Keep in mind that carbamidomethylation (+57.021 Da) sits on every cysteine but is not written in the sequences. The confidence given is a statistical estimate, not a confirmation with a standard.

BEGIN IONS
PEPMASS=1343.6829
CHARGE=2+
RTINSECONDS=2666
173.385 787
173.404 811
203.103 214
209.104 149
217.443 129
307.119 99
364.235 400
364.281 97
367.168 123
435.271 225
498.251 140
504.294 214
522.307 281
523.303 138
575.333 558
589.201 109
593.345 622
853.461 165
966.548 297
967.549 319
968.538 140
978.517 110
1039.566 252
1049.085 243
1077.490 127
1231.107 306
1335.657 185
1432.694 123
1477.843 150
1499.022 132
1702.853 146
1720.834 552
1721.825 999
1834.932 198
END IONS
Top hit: IIHASAPYLPAAFVEENFAFYSTK
Probability correct: 90%
Close rivals: none in contention
Backbone bonds with an ion: 6 of 23
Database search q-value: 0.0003
Source protein: Neutral endopeptidase (pepO, A0A0D8FS07)
Location: 288-311
Species: Ferrimicrobium acidiphilum
Measured neutral mass: 2685.351 Da
Ion assignments:
1721.825	y15 isotope
593.345	b6
575.333	b6-18
1720.834	y15
364.235	b3
967.549	b9 isotope
966.548	b9
522.307	b5
435.271	b4
504.294	b5-18
853.461	b8

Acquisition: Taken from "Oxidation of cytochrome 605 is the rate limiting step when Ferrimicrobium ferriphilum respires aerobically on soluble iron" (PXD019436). The sample was taken from Ferrimicrobium acidiphilum DSM 19497. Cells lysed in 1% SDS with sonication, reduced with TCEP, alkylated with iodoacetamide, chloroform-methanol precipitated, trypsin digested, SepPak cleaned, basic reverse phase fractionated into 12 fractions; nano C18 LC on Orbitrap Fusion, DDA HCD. Recorded for this sample: run type: fraction series; strain: DSM 19497; material: cells; fraction: basic reverse phase fraction 05. Protein cleavage by trypsin. Acquired on Orbitrap Fusion with HCD.